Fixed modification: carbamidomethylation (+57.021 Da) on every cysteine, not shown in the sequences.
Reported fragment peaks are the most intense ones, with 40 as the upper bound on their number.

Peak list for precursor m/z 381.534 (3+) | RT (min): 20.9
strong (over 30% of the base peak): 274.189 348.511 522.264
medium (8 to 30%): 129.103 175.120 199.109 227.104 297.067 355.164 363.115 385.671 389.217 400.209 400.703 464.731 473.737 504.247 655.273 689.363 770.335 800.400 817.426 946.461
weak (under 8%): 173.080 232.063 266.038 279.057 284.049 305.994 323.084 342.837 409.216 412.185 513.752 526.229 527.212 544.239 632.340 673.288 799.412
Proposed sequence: VPEQGKDDVR
Confidence: very high
Modified residues: none
Theoretical neutral mass: 1141.5728 Da
Share of listed intensity explained: 77%
Taxon: Homo sapiens
Observed mass: 1141.580 Da
Ions assigned:
175.120: y1
274.189: y2
389.217: y3
504.247: y4
632.340: y5
689.363: y6
817.426: y7
409.216: y7(2+)
946.461: y8
473.737: y8(2+)
522.264: y9(2+)
348.511: y9(3+)
799.412: y7-H2O
800.400: y7-NH3
400.209: y7-H2O(2+)
400.703: y7-NH3(2+)
464.731: y8-H2O(2+)
513.752: y9-NH3(2+)
199.109: int(PE-CO)
227.104: int(PE)
355.164: int(PEQ)
412.185: int(PEQG)

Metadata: Taxonomy: Homo sapiens. Fragmentation | HCD.